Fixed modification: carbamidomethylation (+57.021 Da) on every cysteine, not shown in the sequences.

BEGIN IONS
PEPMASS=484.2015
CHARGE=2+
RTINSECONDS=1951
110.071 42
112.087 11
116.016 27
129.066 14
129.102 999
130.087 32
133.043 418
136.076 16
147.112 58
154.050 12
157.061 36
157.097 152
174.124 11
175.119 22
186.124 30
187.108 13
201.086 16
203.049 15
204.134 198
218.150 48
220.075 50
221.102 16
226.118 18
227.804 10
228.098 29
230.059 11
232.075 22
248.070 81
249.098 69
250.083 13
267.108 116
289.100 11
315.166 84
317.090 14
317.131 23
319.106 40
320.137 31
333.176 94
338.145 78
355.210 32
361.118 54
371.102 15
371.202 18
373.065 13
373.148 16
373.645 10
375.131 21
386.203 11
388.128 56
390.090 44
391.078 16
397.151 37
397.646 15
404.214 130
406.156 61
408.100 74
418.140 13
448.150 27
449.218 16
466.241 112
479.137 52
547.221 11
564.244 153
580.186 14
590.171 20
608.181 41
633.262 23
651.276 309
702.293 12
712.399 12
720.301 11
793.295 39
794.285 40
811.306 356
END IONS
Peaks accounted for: a2 at 129.102, y1-17 at 130.087, immonium C(cam) at 133.043, y1 at 147.112, b2 at 157.097, y2-18 at 186.124, y2-17 at 187.108, internal-AE at 201.086, y2 at 204.134, internal-CS-28 at 220.075, internal-CS-18 at 230.059, internal-CA at 232.075, internal-CS at 248.070, y3-18 at 315.166, b3 at 317.131, internal-SCA at 319.106, y3 at 333.176, internal-CAE at 361.118, y4-18 at 386.203, internal-CSC-18 at 390.090, y7-18^2 at 397.151, y7-17^2 at 397.646, y4 at 404.214, y7^2 at 406.156, internal-CSC at 408.100, internal-CAEG at 418.140, internal-SCAE at 448.150, internal-CSCA at 479.137, y5-17 at 547.221, y5 at 564.244, y6-18 at 633.262, y6 at 651.276, y7-18 at 793.295, y7-17 at 794.285, y7 at 811.306
Candidate: GVCSCAEGK (0.99)
Mods: only the fixed ones; Formula: C36H62N12O15S2; Calculated mass: 966.3899 Da; Mass error: -1.5 ppm; Intensity explained: 78%; Bond coverage: 7 of 8; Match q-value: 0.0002; Source protein: DNA (cytosine-5)-methyltransferase 1 (Dnmt1, P13864); Position in protein: 1477-1485; Measured neutral mass: 966.388 Da

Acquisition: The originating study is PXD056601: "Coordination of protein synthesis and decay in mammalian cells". The sample is from Mus musculus. The proteins were cleaved with trypsin. Acquisition: HCD on Orbitrap Exploris 480.